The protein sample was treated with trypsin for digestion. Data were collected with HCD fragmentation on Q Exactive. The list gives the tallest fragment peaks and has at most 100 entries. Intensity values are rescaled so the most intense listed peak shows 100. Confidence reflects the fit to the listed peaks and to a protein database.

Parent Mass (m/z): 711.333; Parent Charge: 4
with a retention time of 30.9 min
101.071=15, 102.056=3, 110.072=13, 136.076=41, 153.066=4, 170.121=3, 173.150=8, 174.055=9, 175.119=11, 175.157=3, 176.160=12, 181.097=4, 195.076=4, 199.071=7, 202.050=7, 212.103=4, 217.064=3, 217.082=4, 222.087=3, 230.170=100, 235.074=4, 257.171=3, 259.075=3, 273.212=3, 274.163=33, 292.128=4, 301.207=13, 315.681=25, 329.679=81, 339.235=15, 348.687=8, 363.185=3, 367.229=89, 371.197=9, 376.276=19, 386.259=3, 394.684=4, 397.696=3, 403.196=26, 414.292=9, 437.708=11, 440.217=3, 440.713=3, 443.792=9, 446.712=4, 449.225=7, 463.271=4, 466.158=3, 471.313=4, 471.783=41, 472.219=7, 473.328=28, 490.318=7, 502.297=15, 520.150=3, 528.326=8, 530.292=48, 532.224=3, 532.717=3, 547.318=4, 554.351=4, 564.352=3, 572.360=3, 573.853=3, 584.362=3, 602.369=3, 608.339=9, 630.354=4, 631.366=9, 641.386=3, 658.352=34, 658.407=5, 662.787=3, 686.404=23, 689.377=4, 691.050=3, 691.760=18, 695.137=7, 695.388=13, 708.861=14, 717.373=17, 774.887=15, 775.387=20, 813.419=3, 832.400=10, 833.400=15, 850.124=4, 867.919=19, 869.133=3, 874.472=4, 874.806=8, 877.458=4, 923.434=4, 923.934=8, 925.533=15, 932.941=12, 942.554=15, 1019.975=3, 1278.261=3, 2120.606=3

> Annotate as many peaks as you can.
376.276 [y1]; 473.328 [y2]; 602.369 [y3]; 942.554 [y6]; 471.783 [y6^2]; 528.326 [y7^2]; 608.339 [y8^2]; 717.373 [y9^2]; 774.887 [y10^2]; 832.400 [y11^2]; 867.919 [y12^2]; 367.229 [b1]; 530.292 [b2]; 658.352 [b3]; 329.679 [b3^2]; 403.196 [b4^2]; 446.712 [b5^2]; 584.362 [y3-H2O]; 925.533 [y6-NH3]; 463.271 [y6-NH3^2]; 708.861 [y9-NH3^2]; 923.434 [y13-H2O^2]; 923.934 [y13-NH3^2]; 394.684 [b4-NH3^2]; 437.708 [b5-H2O^2]; 339.235 [a1]; 502.297 [a2]; 630.354 [a3]; 199.071 [int SE-H2O]; 217.064 [int M(+15.99)S-H2O]; 217.082 [int SE]; 235.074 [int M(+15.99)S]; 292.128 [int YQ]; 101.071 [imm. Q]; 102.056 [imm. E]; 110.072 [imm. H]; 136.076 [imm. Y]; 230.170 [whole tag]; 775.387 [y10^2 iso1]

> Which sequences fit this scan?
(+229.16)-HYQM(+15.99)SSEADDW(+31.99)C(+57.02)IPSREPK(+229.16) (fairly confident)

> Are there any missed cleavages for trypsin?
1 altogether: after R16.

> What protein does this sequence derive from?
[Pyruvate dehydrogenase (acetyl-transferring)] kinase isozyme 4, mitochondrial (Pdk4, O70571), residues 385 to 403.

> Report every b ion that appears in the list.
b1, b2, b3, b4 and b5.

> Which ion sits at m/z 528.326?
m/z 528.326 is identified as y7^2, representing the last 7 residues (IPSREPK), charge 2+.